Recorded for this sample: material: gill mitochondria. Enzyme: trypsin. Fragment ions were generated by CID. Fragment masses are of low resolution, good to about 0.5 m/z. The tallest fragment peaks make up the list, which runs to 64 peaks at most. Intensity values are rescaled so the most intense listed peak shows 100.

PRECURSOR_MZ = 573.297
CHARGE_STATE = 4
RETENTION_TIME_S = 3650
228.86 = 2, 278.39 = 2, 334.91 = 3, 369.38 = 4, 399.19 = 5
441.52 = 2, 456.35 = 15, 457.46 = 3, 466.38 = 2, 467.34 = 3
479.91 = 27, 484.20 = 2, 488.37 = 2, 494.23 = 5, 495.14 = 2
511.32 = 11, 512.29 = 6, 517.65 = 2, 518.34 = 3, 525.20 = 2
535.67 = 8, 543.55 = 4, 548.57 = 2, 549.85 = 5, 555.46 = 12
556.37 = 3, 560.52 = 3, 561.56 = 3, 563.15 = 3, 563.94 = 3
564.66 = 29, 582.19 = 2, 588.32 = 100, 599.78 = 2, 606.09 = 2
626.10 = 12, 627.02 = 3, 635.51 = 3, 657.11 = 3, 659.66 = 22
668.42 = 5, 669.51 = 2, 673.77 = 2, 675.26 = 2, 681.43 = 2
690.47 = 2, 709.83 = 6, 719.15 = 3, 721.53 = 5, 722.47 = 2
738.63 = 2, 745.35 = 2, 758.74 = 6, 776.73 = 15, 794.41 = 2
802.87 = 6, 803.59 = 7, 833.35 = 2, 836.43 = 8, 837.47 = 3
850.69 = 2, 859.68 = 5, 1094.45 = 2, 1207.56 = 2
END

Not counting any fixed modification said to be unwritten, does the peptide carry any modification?
No, there is none to report.

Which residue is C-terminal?
R, that is, arginine.

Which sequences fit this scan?
1. QWTLPIDGKYQYELVSHGR [99%]

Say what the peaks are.
588.32 is y15(3+), 479.91 is y12(3+), 659.66 is y17(3+), 776.73 is y13(2+), 456.35 is y4, 555.46 is y5, 511.32 is b4-H2O or b9-H2O(2+), 836.43 is b7-H2O, 668.42 is y6, 369.38 is y3, 556.37 is y5 isotope, 719.15 is y12(2+), 334.91 is y6(2+), 457.46 is y4 isotope, 669.51 is y6 isotope

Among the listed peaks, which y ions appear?
y3, y4, y5, y6, y12, y13, y15 and y17.